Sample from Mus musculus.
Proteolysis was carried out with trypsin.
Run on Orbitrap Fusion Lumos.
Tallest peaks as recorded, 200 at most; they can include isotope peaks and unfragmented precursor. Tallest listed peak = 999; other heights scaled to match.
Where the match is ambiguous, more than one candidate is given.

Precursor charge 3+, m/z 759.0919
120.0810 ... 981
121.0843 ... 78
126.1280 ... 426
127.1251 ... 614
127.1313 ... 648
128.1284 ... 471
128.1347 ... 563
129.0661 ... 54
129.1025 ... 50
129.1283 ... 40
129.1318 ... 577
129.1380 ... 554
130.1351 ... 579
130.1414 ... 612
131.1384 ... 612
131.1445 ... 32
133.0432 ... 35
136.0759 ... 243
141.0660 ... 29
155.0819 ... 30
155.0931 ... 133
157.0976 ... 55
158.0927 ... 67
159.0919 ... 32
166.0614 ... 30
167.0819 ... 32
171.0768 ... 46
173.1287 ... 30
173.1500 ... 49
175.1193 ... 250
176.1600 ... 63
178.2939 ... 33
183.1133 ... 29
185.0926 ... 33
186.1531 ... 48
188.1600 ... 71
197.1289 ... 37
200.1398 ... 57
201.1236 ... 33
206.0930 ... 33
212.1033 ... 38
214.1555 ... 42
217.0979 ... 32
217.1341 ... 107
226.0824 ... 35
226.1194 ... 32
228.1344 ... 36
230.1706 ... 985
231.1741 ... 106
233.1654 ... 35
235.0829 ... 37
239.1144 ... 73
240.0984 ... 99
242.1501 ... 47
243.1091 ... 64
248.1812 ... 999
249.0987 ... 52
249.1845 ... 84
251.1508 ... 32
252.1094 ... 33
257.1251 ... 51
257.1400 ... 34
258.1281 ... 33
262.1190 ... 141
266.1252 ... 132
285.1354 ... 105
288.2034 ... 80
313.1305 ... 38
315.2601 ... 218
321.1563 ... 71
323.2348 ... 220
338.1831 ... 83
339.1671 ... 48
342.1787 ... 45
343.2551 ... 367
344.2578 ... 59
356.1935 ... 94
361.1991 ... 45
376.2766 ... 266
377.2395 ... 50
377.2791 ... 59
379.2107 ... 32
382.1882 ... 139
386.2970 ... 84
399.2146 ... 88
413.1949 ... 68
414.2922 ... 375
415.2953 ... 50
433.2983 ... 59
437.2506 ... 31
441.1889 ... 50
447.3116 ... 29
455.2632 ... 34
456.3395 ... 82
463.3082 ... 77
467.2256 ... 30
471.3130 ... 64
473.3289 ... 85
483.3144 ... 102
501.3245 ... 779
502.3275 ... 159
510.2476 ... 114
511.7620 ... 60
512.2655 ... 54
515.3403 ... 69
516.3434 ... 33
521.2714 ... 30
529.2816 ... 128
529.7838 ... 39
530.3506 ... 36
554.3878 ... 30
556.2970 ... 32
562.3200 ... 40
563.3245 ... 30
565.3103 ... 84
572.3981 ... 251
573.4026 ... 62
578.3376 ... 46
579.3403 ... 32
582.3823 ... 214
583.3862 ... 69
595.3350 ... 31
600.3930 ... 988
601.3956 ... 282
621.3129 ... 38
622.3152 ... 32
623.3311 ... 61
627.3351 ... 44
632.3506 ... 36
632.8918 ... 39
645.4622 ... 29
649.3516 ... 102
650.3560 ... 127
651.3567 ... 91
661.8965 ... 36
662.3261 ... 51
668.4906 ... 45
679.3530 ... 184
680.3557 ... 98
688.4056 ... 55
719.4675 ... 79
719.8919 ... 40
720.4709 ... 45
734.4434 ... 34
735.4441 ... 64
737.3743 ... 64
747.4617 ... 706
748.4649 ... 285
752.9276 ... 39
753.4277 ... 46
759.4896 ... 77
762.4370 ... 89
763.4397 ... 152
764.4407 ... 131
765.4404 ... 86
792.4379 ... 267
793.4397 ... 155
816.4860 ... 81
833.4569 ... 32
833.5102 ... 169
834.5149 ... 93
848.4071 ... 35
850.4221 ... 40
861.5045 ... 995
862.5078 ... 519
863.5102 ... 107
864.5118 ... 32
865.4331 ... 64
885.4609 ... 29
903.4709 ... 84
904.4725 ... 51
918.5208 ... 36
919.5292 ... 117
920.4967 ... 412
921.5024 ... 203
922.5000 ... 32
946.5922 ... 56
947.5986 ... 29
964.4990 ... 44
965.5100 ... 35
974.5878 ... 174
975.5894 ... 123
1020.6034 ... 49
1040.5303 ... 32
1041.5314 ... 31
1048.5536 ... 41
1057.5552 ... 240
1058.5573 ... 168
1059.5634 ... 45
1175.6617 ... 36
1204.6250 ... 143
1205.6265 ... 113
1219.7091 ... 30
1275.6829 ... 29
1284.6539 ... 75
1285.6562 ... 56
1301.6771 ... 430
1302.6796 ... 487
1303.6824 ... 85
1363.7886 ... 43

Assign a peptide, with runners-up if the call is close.
[TMT6plex]-LASVFNIPFHQINQVYR, confident, 99%

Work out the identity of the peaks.
120.0810,imm F
121.0843,imm F M+1
126.1280,reporter ion
127.1251,reporter ion
127.1313,reporter ion
128.1284,reporter ion
128.1347,reporter ion
129.1283,reporter ion
129.1318,reporter ion
129.1380,reporter ion
130.1351,reporter ion
130.1414,reporter ion
131.1384,reporter ion
131.1445,reporter ion
136.0759,imm Y
158.0927,y1-17
175.1193,y1
200.1398,NI-28 internal
214.1555,QI-28 internal
228.1344,NI internal
230.1706,tag ion
231.1741,tag ion M+1
242.1501,QI internal
243.1091,NQ internal
257.1400,FH-28 internal
262.1190,FN internal
266.1252,HQ internal
285.1354,FH internal
315.2601,a1
321.1563,y2-17
338.1831,y2
342.1787,NQV internal
343.2551,b1
344.2578,b1 M+1
356.1935,QIN internal
379.2107,HQI internal
382.1882,PFH internal
386.2970,a2
413.1949,FHQ internal
414.2922,b2
415.2953,b2 M+1
437.2506,y3
455.2632,INQV internal
473.3289,a3
483.3144,b3-18
501.3245,b3
502.3275,b3 M+1
510.2476,PFHQ internal
529.2816,y8^2
529.7838,y8^2 M+1
565.3103,y4
572.3981,a4
573.4026,a4 M+1
582.3823,b4-18
583.3862,b4-18 M+1
600.3930,b4
601.3956,b4 M+1
623.3311,PFHQI internal
662.3261,y5-17
679.3530,y5
680.3557,y5 M+1
719.4675,a5
720.4709,a5 M+1
737.3743,PFHQIN internal
747.4617,b5
748.4649,b5 M+1
792.4379,y6
793.4397,y6 M+1
833.5102,a6
834.5149,a6 M+1
861.5045,b6
862.5078,b6 M+1
863.5102,b6 M+2
864.5118,b6 M+3
903.4709,y7-17
904.4725,y7-17 M+1
920.4967,y7
921.5024,y7 M+1
922.5000,y7 M+2
946.5922,a7
947.5986,a7 M+1
974.5878,b7
975.5894,b7 M+1
1040.5303,y8-17
1041.5314,y8-17 M+1
1057.5552,y8
1058.5573,y8 M+1
1059.5634,y8 M+2
1204.6250,y9
1205.6265,y9 M+1
1284.6539,y10-17
1285.6562,y10-17 M+1
1301.6771,y10
1302.6796,y10 M+1
1303.6824,y10 M+2

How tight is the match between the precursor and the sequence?
The deviation from the calculated m/z of 759.0898 is +2.7 ppm.

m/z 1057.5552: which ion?
For m/z 1057.5552, the assignment is y8: the last 8 residues (HQINQVYR), charge 1+.